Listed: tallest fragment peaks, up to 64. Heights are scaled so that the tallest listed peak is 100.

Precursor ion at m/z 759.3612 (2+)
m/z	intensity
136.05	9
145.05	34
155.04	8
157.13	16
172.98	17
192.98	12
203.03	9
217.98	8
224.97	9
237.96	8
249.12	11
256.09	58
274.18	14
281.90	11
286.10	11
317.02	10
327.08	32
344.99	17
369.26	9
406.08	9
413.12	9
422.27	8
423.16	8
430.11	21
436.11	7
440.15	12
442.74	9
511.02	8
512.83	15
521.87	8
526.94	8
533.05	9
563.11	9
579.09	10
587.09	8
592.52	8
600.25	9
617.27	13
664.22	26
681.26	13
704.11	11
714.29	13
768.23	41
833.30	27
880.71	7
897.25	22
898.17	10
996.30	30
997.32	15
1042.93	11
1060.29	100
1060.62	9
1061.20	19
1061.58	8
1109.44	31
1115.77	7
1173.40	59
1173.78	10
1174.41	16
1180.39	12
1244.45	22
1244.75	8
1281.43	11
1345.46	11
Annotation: y2 = 217.98, y4 = 406.08, y6 = 681.26, y7 = 768.23, y8 = 897.25, y9 = 1060.29, y10 = 1173.40, y10++ = 587.09, y11 = 1244.45, y12 = 1345.46, b2 = 172.98, b4 = 344.99, y9-H2O++ = 521.87, b2-H2O = 155.04, b3-H2O = 256.09, b4-H2O = 327.08, b5-H2O = 440.15, a2 = 145.05, a4 = 317.02, a5 = 430.11, y6-NH3 or y12-H2O++ = 664.22, imm Y = 136.05, y8 isotope = 898.17
Top candidate: ATTALYESM(ox)QSTAK
Match confidence: 0.99
Modifications: oxidation on M9
Monoisotopic mass: 1516.7079 Da
Cleavages seen: 9 of 13
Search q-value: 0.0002
Protein match: Phasin (phaP2, Q7WXD2)
Protein's organism: Cupriavidus necator
Neutral mass: 1516.708 Da
Residues the ladder does not order: A1-T2, M9-Q10, S11-T12, A13-K14

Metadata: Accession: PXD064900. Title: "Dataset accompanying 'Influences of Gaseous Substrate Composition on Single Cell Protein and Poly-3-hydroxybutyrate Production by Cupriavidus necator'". The sample under study is from Cupriavidus necator H16. Cupriavidus necator was grown in bioreactors on different H2:CO2 gas ratios (1:1, 3:1, 8:1) to study single cell protein and PHB production. Cell pellets were sampled on days 0, 1 and 7 for label-free proteomics to compare protein expression across gas ratios and time. The sample: strain: H16 (ATCC 17699); material: cell pellet; medium: defined minimal medium DSM 55 modified. Protein cleavage by trypsin. MS/MS acquired on Orbitrap Fusion Lumos. Fragment masses are of low resolution, good to about 0.5 m/z.